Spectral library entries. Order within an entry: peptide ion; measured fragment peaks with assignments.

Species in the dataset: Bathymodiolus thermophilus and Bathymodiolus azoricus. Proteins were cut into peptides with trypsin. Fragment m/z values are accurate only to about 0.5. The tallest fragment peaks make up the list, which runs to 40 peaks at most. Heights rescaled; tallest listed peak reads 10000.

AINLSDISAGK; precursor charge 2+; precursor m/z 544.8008
```text
> 905.48,5000 y9 M+1
> 904.52,8535 y9
> 790.52,2581 y8
> 727.53,767 b7
> 709.61,1000
> 688.48,884
> 678.40,2000 y7 M+1
> 677.41,9185 y7
> 655.40,907
> 647.36,837
> 614.60,1209
> 591.46,861
> 590.22,1140
> 536.06,10000 precursor-H2O^2+
> 535.14,3628
> 528.21,1116
> 527.31,5884
> 526.48,5210
> 522.07,837
> 516.54,1000
> 509.33,1209 y10^2+
> 508.08,1140
> 501.09,767
> 500.35,1209
> 499.29,953 b5
> 492.34,1093
> 482.39,1186 b5-NH3
> 470.15,907
> 460.52,1093
> 452.76,2094 y9^2+
> 413.41,977 b4 M+1
> 412.36,3093 b4
> 384.53,2163
> 363.33,814
> 362.35,1675 y4
> 332.31,790
> 299.36,2651 b3
> 288.19,930
> 228.20,1116
> 185.20,1976 b2
```
Reliability: confident

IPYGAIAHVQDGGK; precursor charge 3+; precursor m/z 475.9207
```text
> 724.51,180
> 701.53,193
> 675.42,622
> 657.90,587
> 657.06,4480 y13^2+
> 648.33,151
> 634.21,191
> 609.35,311
> 608.55,3357 y12^2+
> 606.47,165
> 605.47,1454
> 604.74,322
> 603.42,264
> 598.48,307
> 596.58,161
> 584.39,154
> 583.50,959 b11^2+
> 551.34,245
> 526.97,1059 y11^2+
> 504.33,178
> 469.36,157
> 467.36,681
> 466.50,873
> 463.84,327
> 462.63,157
> 461.66,208 b9^2+
> 459.38,206
> 458.35,380
> 457.45,346
> 439.50,156
> 438.49,10000 y13^3+
> 432.50,173
> 412.37,188
> 406.05,607
> 277.34,172
> 261.24,399 y3
> 249.25,192
> 211.21,169
> 187.24,180
> 183.08,168
```
Reliability: confident

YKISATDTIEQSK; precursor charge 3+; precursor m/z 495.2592
```text
> 880.48,1175 b8
> 862.70,520
> 820.56,473 y7
> 804.45,590
> 802.48,635 y7-H2O
> 779.40,422 b7
> 778.67,479
> 705.45,585 y6
> 664.41,992 b6
> 660.66,638
> 651.79,421
> 616.49,613
> 604.37,2067 y5
> 588.04,2021 y11-H2O^2+
> 563.34,885 b5
> 561.63,456
> 552.93,845 b10-H2O^2+
> 489.26,1058
> 488.20,1274
> 486.83,4644
> 485.96,1758
> 483.50,10000
> 480.99,436
> 479.57,1157
> 477.49,1680
> 474.94,1442
> 474.31,2952
> 473.35,5786 y4-H2O
> 468.60,593
> 452.27,629 y8-H2O^2+
> 440.95,2876 b8^2+ or y12^3+
> 431.97,1115 b8-H2O^2+
> 411.03,809 y7^2+
> 401.92,908 y7-H2O^2+
> 390.84,536
> 390.14,1161 b7^2+
> 362.33,1022 y3
> 353.39,1245 y6^2+
> 302.82,531 y5^2+
> 292.28,803 b2
```
Reliability: confident

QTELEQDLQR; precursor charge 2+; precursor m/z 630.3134
```text
> 1031.51,221 y8 M+1
> 1030.66,294 y8
> 984.50,219
> 983.52,342
> 940.53,196 b8-NH3
> 902.60,199 y7 M+1
> 901.63,318 y7
> 850.55,235
> 827.29,242 b7-NH3
> 789.41,393 y6 M+1
> 788.43,927 y6
> 773.52,200
> 771.66,292
> 669.46,193
> 660.44,189 y5 M+1
> 659.33,1072 y5
> 622.38,216
> 621.45,10000 precursor-H2O^2+
> 618.59,258
> 613.37,679
> 612.50,1431
> 611.48,657
> 608.82,187
> 604.40,204
> 601.25,206 b5
> 599.10,191
> 585.37,219
> 584.09,657
> 556.36,197
> 531.34,762 y4
> 507.40,217
> 490.86,891
> 472.32,235 b4
> 470.38,276
> 455.30,616 b4-NH3
> 454.36,226 b4-H2O
> 427.38,217
> 416.37,379 y3
> 342.32,257 b3-NH3
> 303.35,223 y2
```
Reliability: confident

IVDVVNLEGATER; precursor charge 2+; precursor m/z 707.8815
```text
> 1203.61,2352 y11 M+1
> 1202.59,2854 y11
> 1010.45,1494 b10
> 989.43,2588 y9 M+1
> 988.47,7441 y9
> 890.48,3254 y8 M+1
> 889.44,10000 y8
> 882.42,4851 b8
> 865.60,1731
> 806.41,1598
> 805.30,1746
> 783.36,1198
> 775.41,2441 y7
> 753.49,2367 b7
> 746.01,1139
> 736.46,1835 b7-NH3
> 699.41,3994
> 698.69,7383 precursor-H2O^2+
> 695.61,1879
> 693.65,1317
> 691.97,1154
> 690.30,4290
> 689.64,3728
> 681.49,1346
> 663.50,2839
> 662.26,6289 y6
> 654.38,1213
> 642.75,1095
> 623.44,1272
> 601.89,1213 y11^2+
> 592.52,2174
> 534.20,1110 y5 M+1
> 533.28,7188 y5
> 526.29,3047 b5
> 498.48,1287
> 479.38,1716
> 427.38,1953 b4
> 405.31,1702 y3
> 399.39,1390
> 328.41,1405
```
Reliability: confident